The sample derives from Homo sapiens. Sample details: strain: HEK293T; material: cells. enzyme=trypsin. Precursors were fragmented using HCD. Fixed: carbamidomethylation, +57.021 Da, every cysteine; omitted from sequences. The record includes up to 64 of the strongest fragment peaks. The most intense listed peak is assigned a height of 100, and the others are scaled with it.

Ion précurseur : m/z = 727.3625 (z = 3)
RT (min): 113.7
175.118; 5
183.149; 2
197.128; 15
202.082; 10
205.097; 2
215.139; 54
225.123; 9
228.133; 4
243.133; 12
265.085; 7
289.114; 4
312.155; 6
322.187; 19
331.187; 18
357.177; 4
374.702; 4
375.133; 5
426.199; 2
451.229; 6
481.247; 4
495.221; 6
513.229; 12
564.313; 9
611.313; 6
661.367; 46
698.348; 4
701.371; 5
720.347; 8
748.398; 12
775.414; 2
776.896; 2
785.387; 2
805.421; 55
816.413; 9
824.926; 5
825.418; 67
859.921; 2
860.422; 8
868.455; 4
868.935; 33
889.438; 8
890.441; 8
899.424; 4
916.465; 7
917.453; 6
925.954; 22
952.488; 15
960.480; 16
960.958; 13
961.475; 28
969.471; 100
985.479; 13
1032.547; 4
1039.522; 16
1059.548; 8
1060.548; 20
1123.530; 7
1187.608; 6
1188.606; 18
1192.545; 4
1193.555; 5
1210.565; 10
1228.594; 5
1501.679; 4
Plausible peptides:
* ELSNSPLREN[Deamidated]SFGSPLEFR [99%]
Theoretical neutral mass: 2179.0546 Da; Intensity explained: 73%; Backbone bonds with an ion: 15 of 18; Protein: Serine/arginine repetitive matrix protein 2 (SRRM2, Q9UQ35); Location: 1316-1334; Protein's organism: Homo sapiens; Neutral mass: 2179.066 Da; Residues the ladder does not order: E1-L2, R8-N10
Peak annotations:
y1: 175.118
int SN: 202.082
int FG: 205.097
a2: 215.139
b2-H2O: 225.123
b2: 243.133
int SNS: 289.114
b3-H2O: 312.155
y2: 322.187
y5²⁺: 331.187
y6²⁺: 374.702
b4-H2O: 426.199
y3: 451.229
b5-H2O: 513.229
y4: 564.313
int PLREN[Deamidated]: 611.313
y5: 661.367
int PLREN[Deamidated]S: 698.348
y12²⁺: 720.347
y6: 748.398
y13²⁺: 776.896
y7: 805.421
y14-H2O²⁺: 816.413
y14²⁺: 825.418
y15-H2O²⁺: 859.921
y15-NH3²⁺: 860.422
y15²⁺: 868.935
y16²⁺: 925.954
y8: 952.488
y17-NH3²⁺: 960.958
y17²⁺: 969.471
y9: 1039.522
b10-H2O: 1123.530
b11-H2O: 1210.565
b14-H2O: 1501.679